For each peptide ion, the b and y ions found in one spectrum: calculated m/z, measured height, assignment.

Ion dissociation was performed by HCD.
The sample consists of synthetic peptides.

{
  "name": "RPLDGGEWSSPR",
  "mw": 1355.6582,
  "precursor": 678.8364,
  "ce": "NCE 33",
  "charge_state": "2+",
  "msms": [
  {"mz": 175.119, "RelativeIntensity": 31, "label": "y1"},
  {"mz": 272.172, "RelativeIntensity": 16, "label": "y2"},
  {"mz": 446.236, "RelativeIntensity": 7, "label": "y4"},
  {"mz": 482.272, "RelativeIntensity": 89, "label": "b4"},
  {"mz": 600.786, "RelativeIntensity": 15, "label": "y11++"},
  {"mz": 632.315, "RelativeIntensity": 30, "label": "y5"},
  {"mz": 725.358, "RelativeIntensity": 32, "label": "b7"},
  {"mz": 875.401, "RelativeIntensity": 100, "label": "y8"},
  {"mz": 911.437, "RelativeIntensity": 12, "label": "b8"},
  {"mz": 990.428, "RelativeIntensity": 18, "label": "y9"},
  {"mz": 998.469, "RelativeIntensity": 16, "label": "b9"},
  {"mz": 1085.501, "RelativeIntensity": 29, "label": "b10"},
  {"mz": 1103.512, "RelativeIntensity": 11, "label": "y10"},
  {"mz": 1182.554, "RelativeIntensity": 7, "label": "b11"},
  {"mz": 1200.564, "RelativeIntensity": 49, "label": "y11"}
]
}

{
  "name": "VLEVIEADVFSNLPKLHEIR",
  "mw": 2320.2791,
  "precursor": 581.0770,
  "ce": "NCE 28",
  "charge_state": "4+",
  "msms": [
  {"mz": 175.119, "RelativeIntensity": 3, "label": "y1"},
  {"mz": 213.160, "RelativeIntensity": 58, "label": "b2"},
  {"mz": 288.203, "RelativeIntensity": 8, "label": "y2"},
  {"mz": 342.202, "RelativeIntensity": 42, "label": "b3"},
  {"mz": 402.903, "RelativeIntensity": 5, "label": "y10+++"},
  {"mz": 441.271, "RelativeIntensity": 16, "label": "b4"},
  {"mz": 446.772, "RelativeIntensity": 15, "label": "y7++"},
  {"mz": 451.926, "RelativeIntensity": 17, "label": "y11+++"},
  {"mz": 484.949, "RelativeIntensity": 4, "label": "y12+++"},
  {"mz": 523.291, "RelativeIntensity": 3, "label": "y13+++"},
  {"mz": 546.970, "RelativeIntensity": 6, "label": "y14+++"},
  {"mz": 560.335, "RelativeIntensity": 15, "label": "y9++"},
  {"mz": 589.984, "RelativeIntensity": 5, "label": "y15+++"},
  {"mz": 603.851, "RelativeIntensity": 46, "label": "y10++"},
  {"mz": 627.679, "RelativeIntensity": 20, "label": "y16+++"},
  {"mz": 660.702, "RelativeIntensity": 6, "label": "y17+++"},
  {"mz": 667.389, "RelativeIntensity": 3, "label": "y5"},
  {"mz": 677.385, "RelativeIntensity": 100, "label": "y11++"},
  {"mz": 683.397, "RelativeIntensity": 11, "label": "b6"},
  {"mz": 703.716, "RelativeIntensity": 11, "label": "y18+++"},
  {"mz": 726.920, "RelativeIntensity": 30, "label": "y12++"},
  {"mz": 741.411, "RelativeIntensity": 7, "label": "y19+++"},
  {"mz": 754.435, "RelativeIntensity": 7, "label": "b7"},
  {"mz": 784.433, "RelativeIntensity": 43, "label": "y13++"},
  {"mz": 819.952, "RelativeIntensity": 71, "label": "y14++"},
  {"mz": 869.461, "RelativeIntensity": 17, "label": "b8"},
  {"mz": 884.473, "RelativeIntensity": 69, "label": "y15++"},
  {"mz": 892.536, "RelativeIntensity": 12, "label": "y7"},
  {"mz": 941.015, "RelativeIntensity": 31, "label": "y16++"},
  {"mz": 990.549, "RelativeIntensity": 6, "label": "y17++"}
]
}

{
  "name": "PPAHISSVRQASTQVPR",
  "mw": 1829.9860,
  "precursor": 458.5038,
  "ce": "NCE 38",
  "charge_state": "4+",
  "msms": [
  {"mz": 136.589, "RelativeIntensity": 4, "label": "y2++"},
  {"mz": 175.119, "RelativeIntensity": 44, "label": "y1"},
  {"mz": 186.124, "RelativeIntensity": 4, "label": "y3++"},
  {"mz": 195.113, "RelativeIntensity": 7, "label": "b2"},
  {"mz": 202.108, "RelativeIntensity": 7, "label": "b4++"},
  {"mz": 266.150, "RelativeIntensity": 16, "label": "b3"},
  {"mz": 272.172, "RelativeIntensity": 68, "label": "y2"},
  {"mz": 302.166, "RelativeIntensity": 5, "label": "b6++"},
  {"mz": 371.240, "RelativeIntensity": 28, "label": "y3"},
  {"mz": 382.212, "RelativeIntensity": 2, "label": "b11+++"},
  {"mz": 403.209, "RelativeIntensity": 63, "label": "b4"},
  {"mz": 473.267, "RelativeIntensity": 5, "label": "b9++"},
  {"mz": 499.299, "RelativeIntensity": 20, "label": "y4"},
  {"mz": 516.293, "RelativeIntensity": 6, "label": "b5"},
  {"mz": 521.791, "RelativeIntensity": 2, "label": "y9++"},
  {"mz": 522.622, "RelativeIntensity": 10, "label": "y14+++"},
  {"mz": 537.296, "RelativeIntensity": 4, "label": "b10++"},
  {"mz": 546.301, "RelativeIntensity": 1, "label": "y15+++"},
  {"mz": 571.325, "RelativeIntensity": 7, "label": "y10++"},
  {"mz": 572.815, "RelativeIntensity": 6, "label": "b11++"},
  {"mz": 600.346, "RelativeIntensity": 14, "label": "y5"},
  {"mz": 603.325, "RelativeIntensity": 1, "label": "b6"},
  {"mz": 614.841, "RelativeIntensity": 20, "label": "y11++"},
  {"mz": 616.331, "RelativeIntensity": 7, "label": "b12++"},
  {"mz": 658.357, "RelativeIntensity": 100, "label": "y12++"},
  {"mz": 666.855, "RelativeIntensity": 4, "label": "b13++"},
  {"mz": 687.378, "RelativeIntensity": 10, "label": "y6"},
  {"mz": 714.900, "RelativeIntensity": 51, "label": "y13++"},
  {"mz": 758.416, "RelativeIntensity": 11, "label": "y7"},
  {"mz": 783.429, "RelativeIntensity": 12, "label": "y14++"},
  {"mz": 789.425, "RelativeIntensity": 5, "label": "b8"},
  {"mz": 818.948, "RelativeIntensity": 10, "label": "y15++"},
  {"mz": 886.474, "RelativeIntensity": 12, "label": "y8"}
]
}

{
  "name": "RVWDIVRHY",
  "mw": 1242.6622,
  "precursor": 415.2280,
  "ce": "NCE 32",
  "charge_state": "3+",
  "msms": [
  {"mz": 182.081, "RelativeIntensity": 15, "label": "y1"},
  {"mz": 221.632, "RelativeIntensity": 2, "label": "b3++"},
  {"mz": 256.177, "RelativeIntensity": 17, "label": "b2"},
  {"mz": 279.145, "RelativeIntensity": 1, "label": "b4++"},
  {"mz": 287.658, "RelativeIntensity": 4, "label": "y4++"},
  {"mz": 319.140, "RelativeIntensity": 11, "label": "y2"},
  {"mz": 335.687, "RelativeIntensity": 1, "label": "b5++"},
  {"mz": 344.200, "RelativeIntensity": 11, "label": "y5++"},
  {"mz": 401.714, "RelativeIntensity": 1, "label": "y6++"},
  {"mz": 442.256, "RelativeIntensity": 10, "label": "b3"},
  {"mz": 463.272, "RelativeIntensity": 34, "label": "b7++"},
  {"mz": 475.241, "RelativeIntensity": 25, "label": "y3"},
  {"mz": 494.754, "RelativeIntensity": 1, "label": "y7++"},
  {"mz": 531.801, "RelativeIntensity": 10, "label": "b8++"},
  {"mz": 557.283, "RelativeIntensity": 100, "label": "b4"},
  {"mz": 574.310, "RelativeIntensity": 52, "label": "y4"},
  {"mz": 670.367, "RelativeIntensity": 11, "label": "b5"},
  {"mz": 687.394, "RelativeIntensity": 11, "label": "y5"},
  {"mz": 769.436, "RelativeIntensity": 4, "label": "b6"},
  {"mz": 802.421, "RelativeIntensity": 8, "label": "y6"},
  {"mz": 925.537, "RelativeIntensity": 3, "label": "b7"},
  {"mz": 988.500, "RelativeIntensity": 2, "label": "y7"}
]
}

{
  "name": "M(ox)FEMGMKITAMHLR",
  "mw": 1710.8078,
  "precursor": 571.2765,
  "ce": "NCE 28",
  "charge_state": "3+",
  "msms": [
  {"mz": 175.119, "RelativeIntensity": 34, "label": "y1"},
  {"mz": 278.655, "RelativeIntensity": 7, "label": "y4++"},
  {"mz": 288.203, "RelativeIntensity": 5, "label": "y2"},
  {"mz": 295.111, "RelativeIntensity": 32, "label": "b2"},
  {"mz": 364.697, "RelativeIntensity": 15, "label": "y6++"},
  {"mz": 421.239, "RelativeIntensity": 19, "label": "y7++"},
  {"mz": 424.154, "RelativeIntensity": 25, "label": "b3"},
  {"mz": 425.262, "RelativeIntensity": 16, "label": "y3"},
  {"mz": 485.287, "RelativeIntensity": 7, "label": "y8++"},
  {"mz": 550.807, "RelativeIntensity": 7, "label": "y9++"},
  {"mz": 556.302, "RelativeIntensity": 29, "label": "y4"},
  {"mz": 579.318, "RelativeIntensity": 34, "label": "y10++"},
  {"mz": 612.216, "RelativeIntensity": 6, "label": "b5"},
  {"mz": 627.340, "RelativeIntensity": 32, "label": "y5"},
  {"mz": 644.838, "RelativeIntensity": 58, "label": "y11++"},
  {"mz": 709.359, "RelativeIntensity": 100, "label": "y12++"},
  {"mz": 728.387, "RelativeIntensity": 80, "label": "y6"},
  {"mz": 782.893, "RelativeIntensity": 59, "label": "y13++"},
  {"mz": 841.471, "RelativeIntensity": 33, "label": "y7"},
  {"mz": 969.566, "RelativeIntensity": 8, "label": "y8"}
]
}

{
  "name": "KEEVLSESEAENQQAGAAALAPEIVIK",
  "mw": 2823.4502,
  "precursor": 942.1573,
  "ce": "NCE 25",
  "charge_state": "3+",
  "msms": [
  {"mz": 147.113, "RelativeIntensity": 12, "label": "y1"},
  {"mz": 260.197, "RelativeIntensity": 8, "label": "y2"},
  {"mz": 359.265, "RelativeIntensity": 7, "label": "y3"},
  {"mz": 472.349, "RelativeIntensity": 8, "label": "y4"},
  {"mz": 486.256, "RelativeIntensity": 18, "label": "b4"},
  {"mz": 599.340, "RelativeIntensity": 38, "label": "b5"},
  {"mz": 673.310, "RelativeIntensity": 6, "label": "b12++"},
  {"mz": 686.372, "RelativeIntensity": 14, "label": "b6"},
  {"mz": 698.445, "RelativeIntensity": 100, "label": "y6"},
  {"mz": 737.339, "RelativeIntensity": 32, "label": "b13++"},
  {"mz": 769.482, "RelativeIntensity": 99, "label": "y7"},
  {"mz": 801.368, "RelativeIntensity": 39, "label": "b14++"},
  {"mz": 815.415, "RelativeIntensity": 25, "label": "b7"},
  {"mz": 836.887, "RelativeIntensity": 51, "label": "b15++"},
  {"mz": 865.397, "RelativeIntensity": 24, "label": "b16++"},
  {"mz": 882.566, "RelativeIntensity": 83, "label": "y8"},
  {"mz": 900.916, "RelativeIntensity": 21, "label": "b17++"},
  {"mz": 902.447, "RelativeIntensity": 9, "label": "b8"},
  {"mz": 953.603, "RelativeIntensity": 92, "label": "y9"},
  {"mz": 971.953, "RelativeIntensity": 25, "label": "b19++"},
  {"mz": 1024.640, "RelativeIntensity": 78, "label": "y10"},
  {"mz": 1031.489, "RelativeIntensity": 15, "label": "b9"},
  {"mz": 1064.014, "RelativeIntensity": 9, "label": "b21++"},
  {"mz": 1095.677, "RelativeIntensity": 16, "label": "y11"},
  {"mz": 1102.526, "RelativeIntensity": 22, "label": "b10"},
  {"mz": 1152.699, "RelativeIntensity": 82, "label": "y12"},
  {"mz": 1223.736, "RelativeIntensity": 48, "label": "y13"},
  {"mz": 1231.569, "RelativeIntensity": 30, "label": "b11"},
  {"mz": 1345.612, "RelativeIntensity": 13, "label": "b12"},
  {"mz": 1473.670, "RelativeIntensity": 14, "label": "b13"}
]
}

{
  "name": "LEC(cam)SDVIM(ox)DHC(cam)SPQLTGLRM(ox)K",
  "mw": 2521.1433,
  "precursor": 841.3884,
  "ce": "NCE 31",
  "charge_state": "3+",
  "msms": [
  {"mz": 147.113, "RelativeIntensity": 8, "label": "y1"},
  {"mz": 243.134, "RelativeIntensity": 95, "label": "b2"},
  {"mz": 403.165, "RelativeIntensity": 39, "label": "b3"},
  {"mz": 530.303, "RelativeIntensity": 24, "label": "y9++"},
  {"mz": 605.224, "RelativeIntensity": 13, "label": "b5"},
  {"mz": 620.355, "RelativeIntensity": 21, "label": "y5"},
  {"mz": 704.292, "RelativeIntensity": 14, "label": "b6"},
  {"mz": 721.403, "RelativeIntensity": 25, "label": "y6"},
  {"mz": 722.363, "RelativeIntensity": 38, "label": "y12++"},
  {"mz": 779.877, "RelativeIntensity": 17, "label": "y13++"},
  {"mz": 834.487, "RelativeIntensity": 17, "label": "y7"},
  {"mz": 853.395, "RelativeIntensity": 39, "label": "y14++"},
  {"mz": 909.937, "RelativeIntensity": 74, "label": "y15++"},
  {"mz": 959.471, "RelativeIntensity": 29, "label": "y16++"},
  {"mz": 1016.984, "RelativeIntensity": 39, "label": "y17++"},
  {"mz": 1059.598, "RelativeIntensity": 23, "label": "y9"},
  {"mz": 1060.500, "RelativeIntensity": 65, "label": "y18++"},
  {"mz": 1140.516, "RelativeIntensity": 100, "label": "y19++"},
  {"mz": 1146.630, "RelativeIntensity": 17, "label": "y10"},
  {"mz": 1205.037, "RelativeIntensity": 17, "label": "y20++"},
  {"mz": 1306.661, "RelativeIntensity": 15, "label": "y11"}
]
}

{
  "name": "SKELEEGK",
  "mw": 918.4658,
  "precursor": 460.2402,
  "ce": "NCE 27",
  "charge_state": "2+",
  "msms": [
  {"mz": 147.113, "RelativeIntensity": 7, "label": "y1"},
  {"mz": 204.134, "RelativeIntensity": 24, "label": "y2"},
  {"mz": 216.134, "RelativeIntensity": 31, "label": "b2"},
  {"mz": 333.177, "RelativeIntensity": 11, "label": "y3"},
  {"mz": 345.177, "RelativeIntensity": 13, "label": "b3"},
  {"mz": 416.724, "RelativeIntensity": 18, "label": "y7++"},
  {"mz": 458.261, "RelativeIntensity": 4, "label": "b4"},
  {"mz": 462.219, "RelativeIntensity": 13, "label": "y4"},
  {"mz": 575.304, "RelativeIntensity": 31, "label": "y5"},
  {"mz": 587.304, "RelativeIntensity": 4, "label": "b5"},
  {"mz": 704.346, "RelativeIntensity": 100, "label": "y6"},
  {"mz": 716.346, "RelativeIntensity": 7, "label": "b6"},
  {"mz": 773.368, "RelativeIntensity": 3, "label": "b7"},
  {"mz": 832.441, "RelativeIntensity": 1, "label": "y7"}
]
}

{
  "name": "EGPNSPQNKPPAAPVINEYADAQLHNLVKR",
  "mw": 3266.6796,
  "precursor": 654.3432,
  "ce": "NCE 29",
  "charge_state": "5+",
  "msms": [
  {"mz": 175.119, "RelativeIntensity": 13, "label": "y1"},
  {"mz": 187.071, "RelativeIntensity": 6, "label": "b2"},
  {"mz": 303.214, "RelativeIntensity": 5, "label": "y2"},
  {"mz": 315.208, "RelativeIntensity": 3, "label": "y5++"},
  {"mz": 485.199, "RelativeIntensity": 9, "label": "b5"},
  {"mz": 525.254, "RelativeIntensity": 4, "label": "b10++"},
  {"mz": 539.828, "RelativeIntensity": 23, "label": "y9++"},
  {"mz": 557.625, "RelativeIntensity": 4, "label": "y14+++"},
  {"mz": 595.320, "RelativeIntensity": 10, "label": "y15+++"},
  {"mz": 597.341, "RelativeIntensity": 37, "label": "y10++"},
  {"mz": 609.299, "RelativeIntensity": 10, "label": "b12++"},
  {"mz": 629.409, "RelativeIntensity": 8, "label": "y5"},
  {"mz": 632.860, "RelativeIntensity": 100, "label": "y11++"},
  {"mz": 644.818, "RelativeIntensity": 64, "label": "b13++"},
  {"mz": 660.694, "RelativeIntensity": 13, "label": "y17+++"},
  {"mz": 693.344, "RelativeIntensity": 17, "label": "b14++"},
  {"mz": 714.391, "RelativeIntensity": 96, "label": "y12++"},
  {"mz": 742.878, "RelativeIntensity": 41, "label": "b15++"},
  {"mz": 778.913, "RelativeIntensity": 35, "label": "y13++"},
  {"mz": 799.420, "RelativeIntensity": 13, "label": "b16++"},
  {"mz": 835.934, "RelativeIntensity": 91, "label": "y14++"},
  {"mz": 856.442, "RelativeIntensity": 7, "label": "b17++"},
  {"mz": 892.476, "RelativeIntensity": 31, "label": "y15++"},
  {"mz": 990.537, "RelativeIntensity": 8, "label": "y17++"}
]
}

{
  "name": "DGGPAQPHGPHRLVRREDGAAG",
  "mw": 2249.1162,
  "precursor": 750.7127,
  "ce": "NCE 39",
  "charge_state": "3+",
  "msms": [
  {"mz": 173.056, "RelativeIntensity": 30, "label": "b2"},
  {"mz": 230.077, "RelativeIntensity": 21, "label": "b3"},
  {"mz": 327.130, "RelativeIntensity": 21, "label": "b4"},
  {"mz": 398.167, "RelativeIntensity": 40, "label": "b5"},
  {"mz": 600.334, "RelativeIntensity": 17, "label": "y11++"},
  {"mz": 668.863, "RelativeIntensity": 21, "label": "y12++"},
  {"mz": 717.390, "RelativeIntensity": 51, "label": "y13++"},
  {"mz": 745.900, "RelativeIntensity": 22, "label": "y14++"},
  {"mz": 814.430, "RelativeIntensity": 18, "label": "y15++"},
  {"mz": 862.956, "RelativeIntensity": 100, "label": "y16++"}
]
}